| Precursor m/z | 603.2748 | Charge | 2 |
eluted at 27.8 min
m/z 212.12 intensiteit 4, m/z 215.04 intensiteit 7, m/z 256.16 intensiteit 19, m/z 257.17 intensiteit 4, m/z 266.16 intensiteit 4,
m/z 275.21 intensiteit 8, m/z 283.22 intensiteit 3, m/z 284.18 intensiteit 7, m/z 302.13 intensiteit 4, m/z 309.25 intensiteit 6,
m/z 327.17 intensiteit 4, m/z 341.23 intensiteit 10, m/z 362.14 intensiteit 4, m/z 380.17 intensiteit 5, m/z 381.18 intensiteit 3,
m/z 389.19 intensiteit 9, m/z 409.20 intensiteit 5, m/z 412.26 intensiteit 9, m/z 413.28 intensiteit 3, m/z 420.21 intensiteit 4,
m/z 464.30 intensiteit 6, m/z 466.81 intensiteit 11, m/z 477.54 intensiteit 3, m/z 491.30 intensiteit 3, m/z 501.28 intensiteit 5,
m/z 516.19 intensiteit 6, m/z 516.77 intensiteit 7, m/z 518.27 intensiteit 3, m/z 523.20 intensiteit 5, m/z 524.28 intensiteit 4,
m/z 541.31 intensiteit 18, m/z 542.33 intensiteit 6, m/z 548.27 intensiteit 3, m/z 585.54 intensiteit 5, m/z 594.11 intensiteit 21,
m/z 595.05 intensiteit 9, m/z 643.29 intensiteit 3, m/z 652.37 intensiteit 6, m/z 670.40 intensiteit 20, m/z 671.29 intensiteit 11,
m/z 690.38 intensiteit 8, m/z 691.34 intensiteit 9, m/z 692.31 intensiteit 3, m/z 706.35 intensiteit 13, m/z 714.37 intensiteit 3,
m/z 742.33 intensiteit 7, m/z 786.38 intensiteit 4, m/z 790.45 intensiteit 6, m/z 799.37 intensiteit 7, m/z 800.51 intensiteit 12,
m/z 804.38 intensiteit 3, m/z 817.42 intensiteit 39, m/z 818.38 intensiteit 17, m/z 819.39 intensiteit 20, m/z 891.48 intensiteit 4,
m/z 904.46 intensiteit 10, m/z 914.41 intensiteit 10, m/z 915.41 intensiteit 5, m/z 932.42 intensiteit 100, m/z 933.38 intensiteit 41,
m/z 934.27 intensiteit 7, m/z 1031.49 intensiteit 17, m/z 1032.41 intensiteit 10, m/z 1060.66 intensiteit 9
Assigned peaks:
ion	m/z
y(8)	932.42
y(8) M+1	933.38
y(7)	817.42
p-H2O++	594.11
y(6)	670.40
b(3)-H2O	256.16
y(5)	541.31
y(9)	1031.49
y(7) M+1	818.38
y(6) M+1	671.29
y(8)++	466.81
b(9)-H2O	904.46
y(9) M+1	1032.41
y(8)-H2O	914.41
y(3)	341.23
b(4)	389.19
y(4)	412.26
y(2)	284.18
y(7)-H2O	799.37
y(6)-H2O	652.37
y(5) M+1	542.33
y(7)++	409.20
y(5)-H2O	523.20
y(2)-H2O	266.16
y(4) M+1	413.28
b(5)-H2O	518.27
Likeliest peptide: SSVDFEEAGHK (confidence 99%)
Elemental formula: C51H76N14O20 | Backbone bonds with an ion: 8 of 10 | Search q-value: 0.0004 | Precursor neutral mass: 1204.535 Da

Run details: Organism of origin: Arabidopsis thaliana. Sample details: genotype: DCS6 overexpression (YFP tag); treatment: immunoprecipitation bait DCS6 (YFP tag). Enzymatic digestion was performed using trypsin. Measured on Orbitrap Fusion (HCD). Fragment tolerance: 0.5 m/z.